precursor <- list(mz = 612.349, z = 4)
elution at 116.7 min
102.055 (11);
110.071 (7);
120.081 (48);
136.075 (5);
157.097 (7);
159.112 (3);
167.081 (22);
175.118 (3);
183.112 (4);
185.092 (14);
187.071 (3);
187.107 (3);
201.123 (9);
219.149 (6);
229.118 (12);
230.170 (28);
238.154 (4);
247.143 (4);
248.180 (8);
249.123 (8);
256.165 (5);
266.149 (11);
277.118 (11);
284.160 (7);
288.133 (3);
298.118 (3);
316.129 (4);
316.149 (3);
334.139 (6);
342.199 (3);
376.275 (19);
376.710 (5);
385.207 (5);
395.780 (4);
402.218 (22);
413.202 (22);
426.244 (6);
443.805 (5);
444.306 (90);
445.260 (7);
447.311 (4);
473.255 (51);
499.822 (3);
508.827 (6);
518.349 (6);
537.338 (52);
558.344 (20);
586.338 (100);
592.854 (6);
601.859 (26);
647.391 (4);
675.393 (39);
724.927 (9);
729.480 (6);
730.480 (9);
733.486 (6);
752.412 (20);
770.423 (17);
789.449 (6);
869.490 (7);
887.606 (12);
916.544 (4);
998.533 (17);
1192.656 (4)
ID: (tmt)-GDAIPSVEVFEGEPGK(tmt)K(tmt)
Chance of being right: 0.99
Other possibilities: none found
Formula: C102[13C]12H183N22[15N]3O33
Matched intensity: 88%
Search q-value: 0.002
Source protein: Peroxiredoxin-5, mitochondrial (Prdx5, P99029)
Residues the ladder does not order: G1-D2, P5-S6, G15-K16
Matched peaks: 376.275 (y1), 395.780 (y3^2+), 887.606 (y4), 444.306 (y4^2+), 508.827 (y5^2+), 537.338 (y6^2+), 601.859 (y7^2+), 675.393 (y8^2+), 724.927 (y9^2+), 789.449 (y10^2+), 402.218 (b2), 473.255 (b3), 586.338 (b4), 770.423 (b6), 869.490 (b7), 998.533 (b8), 499.822 (y5-18^2+), 592.854 (y7-18^2+), 752.412 (b6-18), 445.260 (a3), 558.344 (a4), 157.097 (internal PS-28), 159.112 (internal SV-28), 167.081 (internal PS-18), 185.092 (internal PS), 187.071 (internal DA), 187.107 (internal SV), 201.123 (internal VE-28), 219.149 (internal VF-28), 229.118 (internal VE), 247.143 (internal VF), 249.123 (internal FE-28), 266.149 (internal PSV-18), 277.118 (internal FE), 284.160 (internal PSV), 316.129 (internal FEG-18), 316.149 (internal SVE), 334.139 (internal FEG), 413.202 (internal PSVE), 102.055 (E immonium), 120.081 (F immonium), 230.170 (whole tag)

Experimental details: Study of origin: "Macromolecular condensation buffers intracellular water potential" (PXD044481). The sample analysed here came from Mus musculus. Sample conditions: material: primary lung fibroblasts; tmt channels: control, hypoosmotic, hyperosmotic, low temperature, high temperature (duplicates) mixed in one run. Cleaved with trypsin. Measured on Q Exactive (HCD).